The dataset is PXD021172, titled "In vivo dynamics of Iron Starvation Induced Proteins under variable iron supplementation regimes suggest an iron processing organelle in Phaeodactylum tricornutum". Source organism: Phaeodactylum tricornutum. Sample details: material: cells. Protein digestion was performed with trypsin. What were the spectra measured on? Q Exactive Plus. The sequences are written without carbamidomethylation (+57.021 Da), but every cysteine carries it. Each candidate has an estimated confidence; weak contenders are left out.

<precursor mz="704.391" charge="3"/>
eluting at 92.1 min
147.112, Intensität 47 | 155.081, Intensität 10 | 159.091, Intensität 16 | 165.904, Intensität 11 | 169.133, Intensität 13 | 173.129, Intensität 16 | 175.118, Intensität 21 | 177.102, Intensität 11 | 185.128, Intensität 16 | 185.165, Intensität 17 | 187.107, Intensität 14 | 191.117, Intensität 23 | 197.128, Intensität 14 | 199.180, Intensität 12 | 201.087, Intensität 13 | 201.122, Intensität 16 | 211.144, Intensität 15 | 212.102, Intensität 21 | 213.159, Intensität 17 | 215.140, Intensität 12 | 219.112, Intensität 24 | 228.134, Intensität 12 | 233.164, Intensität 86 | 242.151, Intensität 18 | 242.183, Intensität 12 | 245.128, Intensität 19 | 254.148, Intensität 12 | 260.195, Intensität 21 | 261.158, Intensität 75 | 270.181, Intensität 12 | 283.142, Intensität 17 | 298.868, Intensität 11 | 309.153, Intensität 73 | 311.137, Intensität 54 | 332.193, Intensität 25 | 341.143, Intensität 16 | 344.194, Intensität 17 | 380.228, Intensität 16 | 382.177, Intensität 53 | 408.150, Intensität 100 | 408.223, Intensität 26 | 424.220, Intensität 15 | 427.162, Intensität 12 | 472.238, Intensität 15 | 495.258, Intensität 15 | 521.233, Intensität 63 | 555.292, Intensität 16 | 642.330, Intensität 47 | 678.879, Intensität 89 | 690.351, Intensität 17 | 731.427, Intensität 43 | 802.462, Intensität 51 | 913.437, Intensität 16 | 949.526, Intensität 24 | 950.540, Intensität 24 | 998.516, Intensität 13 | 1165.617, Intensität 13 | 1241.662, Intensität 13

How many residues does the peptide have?
19 residues long.

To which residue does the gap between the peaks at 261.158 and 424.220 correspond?
The observed gap, 163.062, agrees with the residue mass of tyrosine (Y), 163.063.

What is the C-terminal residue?
Lysine [K].

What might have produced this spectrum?
LFYFAIPPNVFADTALAIK
Probability correct: 0.99

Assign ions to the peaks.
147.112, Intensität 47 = y1 | 155.081, Intensität 10 = ? | 159.091, Intensität 16 = ? | 165.904, Intensität 11 = ? | 169.133, Intensität 13 = ? | 173.129, Intensität 16 = ? | 175.118, Intensität 21 = ? | 177.102, Intensität 11 = ? | 185.128, Intensität 16 = ? | 185.165, Intensität 17 = ? | 187.107, Intensität 14 = ? | 191.117, Intensität 23 = ? | 197.128, Intensität 14 = ? | 199.180, Intensität 12 = ? | 201.087, Intensität 13 = ? | 201.122, Intensität 16 = ? | 211.144, Intensität 15 = ? | 212.102, Intensität 21 = ? | 213.159, Intensität 17 = ? | 215.140, Intensität 12 = ? | 219.112, Intensität 24 = ? | 228.134, Intensität 12 = ? | 233.164, Intensität 86 = a2 | 242.151, Intensität 18 = ? | 242.183, Intensität 12 = y2-H2O | 245.128, Intensität 19 = ? | 254.148, Intensität 12 = ? | 260.195, Intensität 21 = y2 | 261.158, Intensität 75 = b2 | 270.181, Intensität 12 = ? | 283.142, Intensität 17 = ? | 298.868, Intensität 11 = ? | 309.153, Intensität 73 = internal PPN | 311.137, Intensität 54 = ? | 332.193, Intensität 25 = internal FAI | 341.143, Intensität 16 = ? | 344.194, Intensität 17 = ? | 380.228, Intensität 16 = ? | 382.177, Intensität 53 = internal YFA | 408.150, Intensität 100 = ? | 408.223, Intensität 26 = internal PPNV | 424.220, Intensität 15 = b3 | 427.162, Intensität 12 = ? | 472.238, Intensität 15 = ? | 495.258, Intensität 15 = internal YFAI | 521.233, Intensität 63 = ? | 555.292, Intensität 16 = internal PPNVF | 642.330, Intensität 47 = b5 | 678.879, Intensität 89 = y13^2+ | 690.351, Intensität 17 = ? | 731.427, Intensität 43 = y7 | 802.462, Intensität 51 = y8 | 913.437, Intensität 16 = ? | 949.526, Intensität 24 = ? | 950.540, Intensität 24 = ? | 998.516, Intensität 13 = ? | 1165.617, Intensität 13 = ? | 1241.662, Intensität 13 = ?

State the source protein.
glucose-6-phosphate dehydrogenase (NADP(+)) (PTTT1_LOCUS6540, A0A8J9SF51), residues 144 to 162.

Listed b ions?
b2, b3 and b5.

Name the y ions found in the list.
y1, y2, y7, y8 and y13.